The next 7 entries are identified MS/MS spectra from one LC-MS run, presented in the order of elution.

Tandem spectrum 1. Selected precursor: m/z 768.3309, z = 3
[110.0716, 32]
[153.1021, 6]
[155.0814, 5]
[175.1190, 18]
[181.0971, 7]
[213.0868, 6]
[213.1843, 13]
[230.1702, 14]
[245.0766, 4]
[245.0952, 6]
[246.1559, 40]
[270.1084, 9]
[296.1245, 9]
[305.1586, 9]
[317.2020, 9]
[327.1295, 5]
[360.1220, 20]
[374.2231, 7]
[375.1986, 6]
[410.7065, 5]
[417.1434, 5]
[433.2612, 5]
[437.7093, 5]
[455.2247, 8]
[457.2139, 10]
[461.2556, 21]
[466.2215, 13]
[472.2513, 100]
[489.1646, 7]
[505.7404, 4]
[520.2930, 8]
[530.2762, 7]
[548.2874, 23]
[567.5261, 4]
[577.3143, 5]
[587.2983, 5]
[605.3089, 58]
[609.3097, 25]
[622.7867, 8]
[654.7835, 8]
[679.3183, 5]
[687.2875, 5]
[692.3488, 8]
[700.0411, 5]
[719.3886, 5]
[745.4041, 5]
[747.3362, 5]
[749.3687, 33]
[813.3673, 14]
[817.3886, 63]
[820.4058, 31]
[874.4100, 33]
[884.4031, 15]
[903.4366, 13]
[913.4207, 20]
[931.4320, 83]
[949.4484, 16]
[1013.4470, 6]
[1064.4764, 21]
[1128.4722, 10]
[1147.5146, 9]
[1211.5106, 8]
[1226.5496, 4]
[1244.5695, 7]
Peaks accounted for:
110.0716  H immonium
155.0814  int GP
175.1190  y(1)
213.0868  int PD
230.1702  intact tag
245.0766  int DE
245.0952  int PM(+15.99)
246.1559  y(2)
270.1084  int GPD
305.1586  y(5)^2+
317.2020  b(1)
327.1295  int GPDG
360.1220  int PM(+15.99)D
374.2231  b(2)
375.1986  y(3)
417.1434  int GPM(+15.99)D
433.2612  a(3)
455.2247  y(4)-17
461.2556  b(3)
472.2513  y(4)
489.1646  int PM(+15.99)DE
520.2930  a(4)
530.2762  b(4)-18
548.2874  b(4)
577.3143  a(5)
587.2983  b(5)-18
605.3089  b(5)
609.3097  y(5)
692.3488  y(6)-64
749.3687  y(7)-64
813.3673  y(7)
817.3886  b(7)
820.4058  y(8)-64
874.4100  b(8)
884.4031  y(8)
903.4366  a(9)
913.4207  b(9)-18
931.4320  b(9)
949.4484  y(9)-64
1013.4470  y(9)
1064.4764  y(10)-64
1128.4722  y(10)
1211.5106  y(11)-64
1226.5496  b(12)-64
Top candidate: (+229.16)-SGSSGPDGGPM(+15.99)DEAGM(+15.99)HPEAR 0.99
Mass error: -3.7 ppm
Bonds covered: 17 of 20
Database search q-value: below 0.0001
Order not fixed by the main ion series: P6-D7, P10-M11, G15-M16

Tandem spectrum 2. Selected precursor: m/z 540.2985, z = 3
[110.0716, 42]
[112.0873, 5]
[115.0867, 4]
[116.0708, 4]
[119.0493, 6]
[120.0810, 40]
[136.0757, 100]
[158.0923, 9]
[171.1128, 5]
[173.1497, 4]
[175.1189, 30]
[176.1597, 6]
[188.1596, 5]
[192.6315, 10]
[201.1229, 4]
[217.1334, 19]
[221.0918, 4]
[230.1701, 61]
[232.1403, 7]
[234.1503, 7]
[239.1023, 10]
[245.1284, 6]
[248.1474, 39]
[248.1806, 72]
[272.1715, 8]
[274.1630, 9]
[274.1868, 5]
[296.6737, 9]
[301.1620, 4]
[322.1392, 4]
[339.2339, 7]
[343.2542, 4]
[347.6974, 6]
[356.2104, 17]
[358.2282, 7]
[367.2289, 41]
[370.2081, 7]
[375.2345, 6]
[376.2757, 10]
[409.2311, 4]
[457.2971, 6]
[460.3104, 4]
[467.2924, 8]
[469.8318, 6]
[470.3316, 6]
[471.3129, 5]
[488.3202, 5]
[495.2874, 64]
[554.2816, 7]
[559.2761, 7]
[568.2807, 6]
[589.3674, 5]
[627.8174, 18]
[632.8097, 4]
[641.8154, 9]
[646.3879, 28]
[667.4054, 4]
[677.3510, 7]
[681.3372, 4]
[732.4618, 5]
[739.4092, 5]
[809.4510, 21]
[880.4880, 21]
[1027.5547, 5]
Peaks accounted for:
110.0716  H immonium
112.0873  R-17 immonium
120.0810  F immonium
136.0757  Y immonium
158.0923  y(1)-17
175.1189  y(1)
201.1229  int TV
217.1334  int PF-28
221.0918  int YG
230.1701  intact tag
245.1284  int PF
248.1474  b(2)^2+
274.1868  y(2)
296.6737  b(3)^2+
322.1392  int YGT
339.2339  a(1)
367.2289  b(1)
370.2081  b(4)^2+
375.2345  y(3)
467.2924  a(2)
488.3202  y(4)
495.2874  b(2)
589.3674  y(5)
646.3879  y(6)
739.4092  b(4)
809.4510  y(7)
880.4880  y(8)
1027.5547  y(9)
Top candidate: (+229.16)-HQPFAYGTLTVR 0.99
Mass error: -5.8 ppm
Bonds covered: 11 of 11
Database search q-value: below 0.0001
Protein: 4'-phosphopantetheine phosphatase (PANK4, A0A3Q2ICT0)
Order not fixed by the main ion series: none

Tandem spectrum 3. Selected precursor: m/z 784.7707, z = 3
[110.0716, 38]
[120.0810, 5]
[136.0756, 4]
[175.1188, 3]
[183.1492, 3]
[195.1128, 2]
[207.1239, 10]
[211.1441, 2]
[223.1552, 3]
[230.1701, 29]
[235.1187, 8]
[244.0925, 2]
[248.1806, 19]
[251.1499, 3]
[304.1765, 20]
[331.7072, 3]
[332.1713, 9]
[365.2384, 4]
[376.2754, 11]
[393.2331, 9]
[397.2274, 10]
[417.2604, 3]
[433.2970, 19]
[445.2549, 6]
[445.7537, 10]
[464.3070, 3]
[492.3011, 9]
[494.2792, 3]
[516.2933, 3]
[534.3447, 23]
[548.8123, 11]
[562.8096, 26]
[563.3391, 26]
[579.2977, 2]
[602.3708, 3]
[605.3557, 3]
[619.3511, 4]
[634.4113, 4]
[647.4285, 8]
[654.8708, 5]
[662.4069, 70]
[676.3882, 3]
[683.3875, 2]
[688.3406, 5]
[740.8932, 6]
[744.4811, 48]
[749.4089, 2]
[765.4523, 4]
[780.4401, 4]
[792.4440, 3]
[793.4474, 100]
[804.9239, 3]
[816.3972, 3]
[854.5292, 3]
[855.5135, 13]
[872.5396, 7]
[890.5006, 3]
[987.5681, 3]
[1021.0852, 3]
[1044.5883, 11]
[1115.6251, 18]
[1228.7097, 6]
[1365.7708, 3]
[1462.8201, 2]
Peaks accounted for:
110.0716  H immonium
136.0756  Y immonium
183.1492  int PL-28
195.1128  int PP
207.1239  int PH-28
211.1441  int PL
223.1552  int HI-28
230.1701  intact tag
235.1187  int PH
244.0925  int DQ
251.1499  int HI
332.1713  int PPH
365.2384  a(1)
376.2754  y(1)
393.2331  b(1)
433.2970  y(2)
445.2549  int PPHI
464.3070  a(2)
492.3011  b(2)
516.2933  int PPHIA
534.3447  y(3)
562.8096  b(8)^2+
563.3391  b(3)
619.3511  b(9)^2+
634.4113  a(4)
647.4285  y(4)
654.8708  b(10)^2+
662.4069  b(4)
683.3875  b(11)^2+
740.8932  b(12)^2+
744.4811  y(5)
765.4523  a(5)
780.4401  y(13)^2+
793.4474  b(5)
804.9239  b(13)^2+
854.5292  y(6)-18
855.5135  y(6)-17
872.5396  y(6)
890.5006  b(6)
1044.5883  y(8)
1115.6251  y(9)
1228.7097  y(10)
1462.8201  y(12)
Top candidate: (+229.16)-YVAVMPPHIAGDQPLTGK(+229.16) 0.99
Mass error: -7.4 ppm
Bonds covered: 16 of 17
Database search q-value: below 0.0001
Protein: Biliverdin reductase B (BLVRB, F7D2D9)
Order not fixed by the main ion series: P7-H8

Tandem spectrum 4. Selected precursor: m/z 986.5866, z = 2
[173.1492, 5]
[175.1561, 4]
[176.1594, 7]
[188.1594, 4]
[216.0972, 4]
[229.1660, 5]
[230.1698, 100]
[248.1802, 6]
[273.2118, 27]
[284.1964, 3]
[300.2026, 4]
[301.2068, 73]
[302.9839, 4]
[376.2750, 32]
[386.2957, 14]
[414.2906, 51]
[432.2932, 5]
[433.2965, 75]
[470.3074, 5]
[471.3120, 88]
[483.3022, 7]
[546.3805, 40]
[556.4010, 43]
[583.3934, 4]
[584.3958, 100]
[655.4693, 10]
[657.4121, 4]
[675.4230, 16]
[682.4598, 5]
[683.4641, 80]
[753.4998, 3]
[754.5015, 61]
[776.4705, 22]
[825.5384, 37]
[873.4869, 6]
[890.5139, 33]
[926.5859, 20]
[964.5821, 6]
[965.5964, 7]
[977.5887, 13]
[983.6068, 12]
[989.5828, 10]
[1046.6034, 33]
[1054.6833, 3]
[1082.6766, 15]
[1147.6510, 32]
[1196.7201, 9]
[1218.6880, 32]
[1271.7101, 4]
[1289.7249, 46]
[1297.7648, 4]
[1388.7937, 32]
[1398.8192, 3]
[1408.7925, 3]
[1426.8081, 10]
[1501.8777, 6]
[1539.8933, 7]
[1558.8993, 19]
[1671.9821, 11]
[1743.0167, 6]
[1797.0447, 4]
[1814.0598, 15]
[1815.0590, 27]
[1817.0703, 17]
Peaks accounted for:
216.0972  int NT
230.1698  intact tag
273.2118  a(1)
284.1964  int LGI
301.2068  b(1)
376.2750  y(1)
386.2957  a(2)
414.2906  b(2)
433.2965  y(2)
471.3120  b(3)
546.3805  y(3)
556.4010  a(4)
584.3958  b(4)
655.4693  a(5)
657.4121  y(4)-18
675.4230  y(4)
683.4641  b(5)
754.5015  b(6)
776.4705  y(5)
825.5384  b(7)
873.4869  y(6)-17
890.5139  y(6)
926.5859  b(8)
965.5964  b(9)-18
977.5887  parent-18^2+
983.6068  b(9)
989.5828  y(7)
1046.6034  y(8)
1054.6833  a(10)
1082.6766  b(10)
1147.6510  y(9)
1196.7201  b(11)
1218.6880  y(10)
1271.7101  y(11)-18
1289.7249  y(11)
1297.7648  b(12)
1388.7937  y(12)
1398.8192  a(13)
1408.7925  b(13)-18
1426.8081  b(13)
1501.8777  y(13)
1539.8933  b(14)
1558.8993  y(14)
1671.9821  y(15)
Top candidate: (+229.16)-ALGIVAATGVNTEIGK(+229.16) 0.99
Mass error: -9.3 ppm
Bonds covered: 15 of 15
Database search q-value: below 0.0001
Protein: Calcium-transporting ATPase (ATP2A1, A0A5F5PZQ9)
Order not fixed by the main ion series: none

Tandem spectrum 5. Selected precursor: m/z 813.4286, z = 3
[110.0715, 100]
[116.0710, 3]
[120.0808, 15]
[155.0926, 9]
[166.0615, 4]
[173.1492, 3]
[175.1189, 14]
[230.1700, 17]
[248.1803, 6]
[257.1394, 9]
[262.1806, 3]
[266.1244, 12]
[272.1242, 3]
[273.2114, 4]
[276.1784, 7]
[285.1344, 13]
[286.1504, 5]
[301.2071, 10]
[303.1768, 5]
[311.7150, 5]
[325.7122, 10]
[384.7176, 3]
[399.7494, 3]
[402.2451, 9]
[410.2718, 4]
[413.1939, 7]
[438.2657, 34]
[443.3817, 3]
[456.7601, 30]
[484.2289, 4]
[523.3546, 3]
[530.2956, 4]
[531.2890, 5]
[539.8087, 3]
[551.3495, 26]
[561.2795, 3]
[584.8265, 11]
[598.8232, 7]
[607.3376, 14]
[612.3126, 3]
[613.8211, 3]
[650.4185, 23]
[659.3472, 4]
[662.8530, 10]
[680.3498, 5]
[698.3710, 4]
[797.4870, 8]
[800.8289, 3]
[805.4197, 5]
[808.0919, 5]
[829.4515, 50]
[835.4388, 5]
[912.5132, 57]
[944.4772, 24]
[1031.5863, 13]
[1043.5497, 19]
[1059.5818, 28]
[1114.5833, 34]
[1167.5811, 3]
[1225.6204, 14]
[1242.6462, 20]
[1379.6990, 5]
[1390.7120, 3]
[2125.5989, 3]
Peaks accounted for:
110.0715  H immonium
120.0808  F immonium
175.1189  y(1)
230.1700  intact tag
257.1394  y(4)-18^2+
266.1244  int HQ
272.1242  int VDG
273.2114  a(1)
276.1784  b(3)^2+
285.1344  int FH
286.1504  y(2)-17
301.2071  b(1)
303.1768  y(2)
325.7122  b(4)^2+
402.2451  y(3)
410.2718  a(2)
413.1939  int FHQ
438.2657  b(2)
456.7601  b(6)^2+
484.2289  int FHQA
523.3546  a(3)
530.2956  b(7)^2+
531.2890  y(4)
551.3495  b(3)
598.8232  b(8)^2+
650.4185  b(4)
659.3472  y(5)
662.8530  b(9)^2+
698.3710  b(10)^2+
797.4870  b(5)
805.4197  b(12)^2+
829.4515  y(7)
912.5132  b(6)
944.4772  y(8)
1031.5863  a(7)
1043.5497  y(9)
1059.5818  b(7)
1114.5833  y(10)
1225.6204  y(11)-17
1242.6462  y(11)
1379.6990  y(12)
Top candidate: (+229.16)-AHLVFDFHQAVDGLQEVQR 0.99
Mass error: -2.7 ppm
Bonds covered: 17 of 18
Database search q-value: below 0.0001
Protein: Adenylosuccinate synthetase isozyme 1 (ADSS1, A0A3Q2GSI4)
Order not fixed by the main ion series: G13-L14

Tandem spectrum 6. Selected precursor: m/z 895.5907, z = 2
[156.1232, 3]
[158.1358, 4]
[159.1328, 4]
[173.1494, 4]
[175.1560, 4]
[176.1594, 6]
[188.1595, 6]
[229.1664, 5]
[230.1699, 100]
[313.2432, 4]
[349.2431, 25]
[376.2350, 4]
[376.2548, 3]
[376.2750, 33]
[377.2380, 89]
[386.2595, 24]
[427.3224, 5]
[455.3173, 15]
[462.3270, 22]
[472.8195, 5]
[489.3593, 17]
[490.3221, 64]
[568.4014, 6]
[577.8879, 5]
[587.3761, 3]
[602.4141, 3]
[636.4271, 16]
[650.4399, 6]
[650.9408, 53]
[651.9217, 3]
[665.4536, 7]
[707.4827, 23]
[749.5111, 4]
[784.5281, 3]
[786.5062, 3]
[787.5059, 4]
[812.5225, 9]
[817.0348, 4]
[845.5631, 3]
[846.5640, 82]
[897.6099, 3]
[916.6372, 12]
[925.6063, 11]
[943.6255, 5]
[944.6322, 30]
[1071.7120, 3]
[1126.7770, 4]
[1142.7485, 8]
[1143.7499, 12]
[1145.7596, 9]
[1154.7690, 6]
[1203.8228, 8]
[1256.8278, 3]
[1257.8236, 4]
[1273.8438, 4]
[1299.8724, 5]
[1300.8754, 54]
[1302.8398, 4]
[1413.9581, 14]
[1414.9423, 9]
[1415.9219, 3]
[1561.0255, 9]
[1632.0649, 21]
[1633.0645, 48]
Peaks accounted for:
230.1699  intact tag
349.2431  a(1)
376.2750  y(1)
377.2380  b(1)
427.3224  int PK(+229.16)-28
455.3173  int PK(+229.16)
462.3270  a(2)
472.8195  b(4)^2+
489.3593  y(2)
490.3221  b(2)
568.4014  int LPK(+229.16)
577.8879  b(6)^2+
587.3761  b(3)
602.4141  y(6)^2+
636.4271  y(3)
650.9408  y(7)^2+
665.4536  int LPK(+229.16)P
707.4827  y(8)^2+
749.5111  y(4)
812.5225  int PK(+229.16)PLF
846.5640  y(5)
916.6372  a(4)
925.6063  int PK(+229.16)PLFL
944.6322  b(4)
1126.7770  a(6)
1154.7690  b(6)
1203.8228  y(6)
1300.8754  y(7)
1413.9581  y(8)
Top candidate: (+229.16)-FLPK(+229.16)PLFLK(+229.16) 0.99
Mass error: -9.5 ppm
Bonds covered: 8 of 8
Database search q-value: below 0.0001
Order not fixed by the main ion series: none

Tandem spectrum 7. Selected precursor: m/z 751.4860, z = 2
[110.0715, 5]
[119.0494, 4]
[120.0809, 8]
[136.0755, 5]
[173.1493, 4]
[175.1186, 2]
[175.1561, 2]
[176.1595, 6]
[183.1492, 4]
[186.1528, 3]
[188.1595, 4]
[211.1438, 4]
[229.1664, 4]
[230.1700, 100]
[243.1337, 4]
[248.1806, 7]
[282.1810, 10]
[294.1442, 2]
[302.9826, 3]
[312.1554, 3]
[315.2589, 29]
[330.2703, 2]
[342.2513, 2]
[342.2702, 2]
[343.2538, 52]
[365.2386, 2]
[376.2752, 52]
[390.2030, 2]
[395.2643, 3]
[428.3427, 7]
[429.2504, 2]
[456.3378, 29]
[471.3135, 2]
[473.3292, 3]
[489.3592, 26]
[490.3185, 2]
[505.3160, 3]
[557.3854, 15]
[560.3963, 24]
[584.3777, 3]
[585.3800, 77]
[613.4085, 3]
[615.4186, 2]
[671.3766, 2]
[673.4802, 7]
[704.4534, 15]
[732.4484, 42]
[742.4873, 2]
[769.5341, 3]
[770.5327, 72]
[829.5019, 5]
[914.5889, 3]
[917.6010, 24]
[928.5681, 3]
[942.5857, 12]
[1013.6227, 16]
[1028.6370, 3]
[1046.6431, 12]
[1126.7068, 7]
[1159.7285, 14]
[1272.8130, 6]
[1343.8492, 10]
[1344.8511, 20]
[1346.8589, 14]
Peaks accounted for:
120.0809  F immonium
183.1492  int PL-28
211.1438  int PL
230.1700  intact tag
243.1337  int LE
282.1810  int PLA
315.2589  a(1)
343.2538  b(1)
376.2752  y(1)
390.2030  int LEF
395.2643  int PLAL
428.3427  a(2)
429.2504  int FPLA
456.3378  b(2)
489.3592  y(2)
557.3854  a(3)
560.3963  y(3)
585.3800  b(3)
673.4802  y(4)
704.4534  a(4)
732.4484  b(4)
742.4873  parent-18^2+
770.5327  y(5)
829.5019  b(5)
914.5889  a(6)
917.6010  y(6)
942.5857  b(6)
1013.6227  b(7)
1028.6370  y(7)-18
1046.6431  y(7)
1126.7068  b(8)
1159.7285  y(8)
Top candidate: (+229.16)-LLEFPLALK(+229.16) 0.99
Mass error: -7.4 ppm
Bonds covered: 8 of 8
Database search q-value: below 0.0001
Protein: Stress-induced-phosphoprotein 1 (STIP1, F7E1X2)
Order not fixed by the main ion series: none

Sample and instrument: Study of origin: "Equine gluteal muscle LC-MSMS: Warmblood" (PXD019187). The sample was obtained from Equus caballus. Recorded for this sample: strain: Warmblood; material: gluteus medius muscle; mixed groups: myofibrillar myopathy and control horses in one TMT10 set; extract: RIPA buffer protein extract, tryptic peptides. Proteolysis was carried out with trypsin. The instrument used was Q Exactive HF.